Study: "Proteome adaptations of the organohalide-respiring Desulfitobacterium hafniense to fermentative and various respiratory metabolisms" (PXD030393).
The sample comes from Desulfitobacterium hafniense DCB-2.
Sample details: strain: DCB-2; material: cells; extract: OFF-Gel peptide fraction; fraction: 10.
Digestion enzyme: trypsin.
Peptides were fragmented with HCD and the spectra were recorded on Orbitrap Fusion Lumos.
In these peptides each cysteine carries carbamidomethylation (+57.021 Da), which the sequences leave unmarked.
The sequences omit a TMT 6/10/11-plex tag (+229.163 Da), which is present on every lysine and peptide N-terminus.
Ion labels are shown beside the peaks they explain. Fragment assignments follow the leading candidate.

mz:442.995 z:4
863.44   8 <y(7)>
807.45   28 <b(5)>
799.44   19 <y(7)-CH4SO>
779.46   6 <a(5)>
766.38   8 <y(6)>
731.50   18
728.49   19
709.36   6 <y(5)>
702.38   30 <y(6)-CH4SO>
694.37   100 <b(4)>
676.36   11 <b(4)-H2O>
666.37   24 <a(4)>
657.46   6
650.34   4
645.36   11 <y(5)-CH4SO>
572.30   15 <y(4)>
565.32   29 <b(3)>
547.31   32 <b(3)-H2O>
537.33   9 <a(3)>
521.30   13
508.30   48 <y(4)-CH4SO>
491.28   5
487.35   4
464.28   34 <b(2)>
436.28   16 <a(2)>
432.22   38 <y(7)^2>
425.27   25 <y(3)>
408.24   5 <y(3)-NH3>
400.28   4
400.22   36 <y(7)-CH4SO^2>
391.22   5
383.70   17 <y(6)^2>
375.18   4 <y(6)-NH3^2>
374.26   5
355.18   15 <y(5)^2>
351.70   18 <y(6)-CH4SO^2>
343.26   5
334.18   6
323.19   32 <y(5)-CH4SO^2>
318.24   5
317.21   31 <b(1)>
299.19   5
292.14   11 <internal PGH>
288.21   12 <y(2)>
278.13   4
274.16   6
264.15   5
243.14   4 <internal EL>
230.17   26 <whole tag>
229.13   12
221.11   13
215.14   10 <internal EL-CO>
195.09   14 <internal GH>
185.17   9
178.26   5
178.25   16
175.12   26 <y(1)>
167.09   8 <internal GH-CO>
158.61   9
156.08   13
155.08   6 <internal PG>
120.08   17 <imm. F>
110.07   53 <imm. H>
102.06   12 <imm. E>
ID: SFTELVPGHM(+15.99)HLR
Match confidence: 99%
Modified residues: oxidation on M10
Theoretical neutral mass: 1767.9293 Da
Intensity explained: 81%
Protein match: Dihydroxy-acid dehydratase (ilvD, B8FU95)
Position in protein: 39-51
Measured neutral mass: 1767.951 Da
Peptide ends: one end was not made by the enzyme